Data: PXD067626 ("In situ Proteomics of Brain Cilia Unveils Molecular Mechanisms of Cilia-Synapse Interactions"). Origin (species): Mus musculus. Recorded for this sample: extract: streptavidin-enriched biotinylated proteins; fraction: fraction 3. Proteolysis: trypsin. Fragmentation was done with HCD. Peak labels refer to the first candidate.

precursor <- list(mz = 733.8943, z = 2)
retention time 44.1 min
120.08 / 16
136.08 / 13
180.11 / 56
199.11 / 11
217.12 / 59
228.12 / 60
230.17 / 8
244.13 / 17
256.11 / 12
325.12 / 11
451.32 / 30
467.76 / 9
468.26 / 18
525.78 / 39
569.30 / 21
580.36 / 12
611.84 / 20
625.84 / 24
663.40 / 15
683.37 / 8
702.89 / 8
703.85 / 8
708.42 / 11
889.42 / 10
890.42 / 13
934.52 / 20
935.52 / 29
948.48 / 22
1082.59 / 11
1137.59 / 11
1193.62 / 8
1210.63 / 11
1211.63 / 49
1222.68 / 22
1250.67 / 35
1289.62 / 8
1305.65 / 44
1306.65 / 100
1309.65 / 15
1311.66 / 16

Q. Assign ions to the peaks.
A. 217.12 = y2; 525.78 = b6++; 1250.67 = b8; 935.52 = b5; 625.84 = b8++; 948.48 = y8; 1222.68 = a8; 569.30 = b7++; 468.26 = b5++; 136.08 = Imm-Y; 199.11 = y2-H2O; 1137.59 = b7

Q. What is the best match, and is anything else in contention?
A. (+304.21)-VDRPYDSLPT, confident, 98%